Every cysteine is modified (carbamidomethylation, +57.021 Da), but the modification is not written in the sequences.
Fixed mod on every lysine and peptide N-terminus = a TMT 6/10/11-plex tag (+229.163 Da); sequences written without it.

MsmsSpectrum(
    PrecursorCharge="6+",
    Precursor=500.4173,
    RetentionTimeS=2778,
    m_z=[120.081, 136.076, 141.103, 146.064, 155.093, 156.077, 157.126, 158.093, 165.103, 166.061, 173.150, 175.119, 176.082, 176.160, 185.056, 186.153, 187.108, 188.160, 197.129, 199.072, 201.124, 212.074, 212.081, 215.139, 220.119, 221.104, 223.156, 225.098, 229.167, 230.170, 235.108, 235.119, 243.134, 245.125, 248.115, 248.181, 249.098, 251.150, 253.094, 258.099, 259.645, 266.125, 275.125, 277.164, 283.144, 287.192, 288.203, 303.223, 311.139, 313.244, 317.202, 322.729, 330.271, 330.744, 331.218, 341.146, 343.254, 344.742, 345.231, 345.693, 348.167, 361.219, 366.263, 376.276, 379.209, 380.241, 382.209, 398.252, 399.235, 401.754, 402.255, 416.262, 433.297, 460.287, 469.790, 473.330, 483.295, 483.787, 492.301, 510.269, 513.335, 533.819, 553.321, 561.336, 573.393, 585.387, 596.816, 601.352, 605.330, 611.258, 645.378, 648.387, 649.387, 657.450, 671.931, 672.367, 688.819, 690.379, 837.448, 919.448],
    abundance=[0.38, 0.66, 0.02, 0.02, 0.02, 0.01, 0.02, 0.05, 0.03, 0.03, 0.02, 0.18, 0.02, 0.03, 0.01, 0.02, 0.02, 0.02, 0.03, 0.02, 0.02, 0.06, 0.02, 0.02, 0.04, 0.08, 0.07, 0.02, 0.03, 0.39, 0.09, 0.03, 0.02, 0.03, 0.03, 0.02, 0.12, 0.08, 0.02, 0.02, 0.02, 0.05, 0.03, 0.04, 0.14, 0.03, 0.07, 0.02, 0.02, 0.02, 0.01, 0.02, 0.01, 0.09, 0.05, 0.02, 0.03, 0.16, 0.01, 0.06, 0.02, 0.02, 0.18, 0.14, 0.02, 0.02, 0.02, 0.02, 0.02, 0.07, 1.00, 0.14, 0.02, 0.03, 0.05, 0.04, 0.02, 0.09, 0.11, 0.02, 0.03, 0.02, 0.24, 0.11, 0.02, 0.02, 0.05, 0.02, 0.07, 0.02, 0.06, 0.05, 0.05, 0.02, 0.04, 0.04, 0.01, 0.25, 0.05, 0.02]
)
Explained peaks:
175.119,y1 +R
288.203,y2 +L
416.262,y3 +Q
553.321,y4 +H
277.164,y4 2+
690.379,y5 +H
345.693,y5 2+
919.448,y7 +ND
688.819,y11 2+
331.218,b1 +T
344.742,b2 2+ +K
402.255,b3 2+ +D
483.787,b4 2+ +Y
605.330,b6 2+ +QD
158.093,y1-NH3
398.252,y3-H2O
399.235,y3-NH3
596.816,b6-NH3 2+
303.223,a1
223.156,int HL-CO
225.098,int DH-CO
251.150,int HL
253.094,int DH
266.125,int QH
275.125,int HH
379.209,int QHL
120.081,immonium F
136.076,immonium Y
230.170,intact tag
Leading candidate: TKDYQDFQHLDNDNDHHQLR - very strong
Calculated mass: 2996.4531 Da
Precursor mass error: +2.3 ppm
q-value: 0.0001
From protein: Asialoglycoprotein receptor 1 (Asgr1, P34927)
Protein positions: 2-21
Taxon: Mus musculus

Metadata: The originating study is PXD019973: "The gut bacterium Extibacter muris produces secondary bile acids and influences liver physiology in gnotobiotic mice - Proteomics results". Sample origin: Mus musculus. The sample: material: liver. The digesting enzyme was trypsin. Mass spectrometer used: Q Exactive HF.